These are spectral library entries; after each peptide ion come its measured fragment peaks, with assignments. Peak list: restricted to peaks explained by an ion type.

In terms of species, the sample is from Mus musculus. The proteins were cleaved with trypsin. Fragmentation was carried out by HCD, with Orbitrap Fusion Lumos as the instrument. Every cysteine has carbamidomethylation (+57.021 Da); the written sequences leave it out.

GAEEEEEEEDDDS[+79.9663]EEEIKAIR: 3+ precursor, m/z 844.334
#1 (1401.649,28) = y12-H3PO4
#2 (1286.620,30) = y11-H3PO4
#3 (1171.597,35) = y10-H3PO4
#4 (1154.547,9) = y9
#5 (1056.573,22) = y9-H3PO4
#6 (1023.935,11) = y17-H3PO4²⁺
#7 (987.547,13) = y8
#8 (959.421,8) = y16-H3PO4²⁺
#9 (894.897,15) = y15-H3PO4²⁺
#10 (858.506,34) = y7
#11 (830.368,14) = y14-H3PO4²⁺
#12 (765.848,23) = y13-H3PO4²⁺
#13 (729.463,31) = y6
#14 (701.332,26) = y12-H3PO4²⁺
#15 (643.817,25) = y11-H3PO4²⁺
#16 (600.420,37) = y5
#17 (586.306,17) = y10-H3PO4²⁺
#18 (528.789,11) = y9-H3PO4²⁺
#19 (487.336,57) = y4
#20 (388.137,24) = int(EEE)
#21 (387.153,17) = b4
#22 (370.126,36) = int(EEE-H2O)
#23 (369.141,13) = b4-H2O
#24 (359.241,75) = y3
#25 (288.203,25) = y2
#26 (259.093,74) = int(EE)
#27 (258.108,30) = b3
#28 (241.082,100) = int(EE-H2O)
#29 (231.097,29) = int(EE-CO)
#30 (201.086,10) = int(AE)
#31 (175.119,38) = y1
Reliability: 99%